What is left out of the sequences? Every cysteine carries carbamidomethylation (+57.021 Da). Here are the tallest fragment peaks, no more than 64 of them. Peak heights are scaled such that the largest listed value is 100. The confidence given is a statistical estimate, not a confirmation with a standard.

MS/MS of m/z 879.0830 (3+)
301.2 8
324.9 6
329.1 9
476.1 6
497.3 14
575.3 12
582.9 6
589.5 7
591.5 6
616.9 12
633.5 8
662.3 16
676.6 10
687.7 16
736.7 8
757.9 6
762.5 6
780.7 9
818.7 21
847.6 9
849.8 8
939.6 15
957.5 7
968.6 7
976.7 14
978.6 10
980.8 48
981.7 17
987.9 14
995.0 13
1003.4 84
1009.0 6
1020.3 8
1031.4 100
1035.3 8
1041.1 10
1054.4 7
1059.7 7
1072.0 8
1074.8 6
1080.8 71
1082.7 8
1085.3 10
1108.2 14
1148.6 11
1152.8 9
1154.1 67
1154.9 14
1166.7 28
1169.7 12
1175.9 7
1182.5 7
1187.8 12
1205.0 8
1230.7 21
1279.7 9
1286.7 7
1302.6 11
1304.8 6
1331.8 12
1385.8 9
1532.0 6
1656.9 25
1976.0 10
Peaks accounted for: y18++ (1031.4); y8 (1003.4); y19++ (1080.8); y20++ (1154.1); y17++ (980.8); b20++ (1166.7); y5 (662.3); y18+++ (687.7); b17++ (987.9); b4 (575.3); y10++ (616.9); y11 (1331.8); b17-H2O++ (978.6); b2 (329.1); b12-H2O (1385.8); a2 (301.2); b11-H2O (1286.7); b3 (476.1); b11 (1304.8)
Best match: [+27.9949]-YHFVTPLTSMVVTKPEDNEDER, probability 75%

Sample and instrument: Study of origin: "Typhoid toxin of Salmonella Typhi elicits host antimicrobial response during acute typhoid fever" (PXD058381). The specimen is from Homo sapiens. Sample conditions: material: blood plasma, immunodepleted of 14 abundant proteins. The peptides result from digestion with trypsin. The fragmentation method was CID, and the measurements were made on LTQ Orbitrap Elite. The fragment scans are low resolution (about ±0.5 m/z).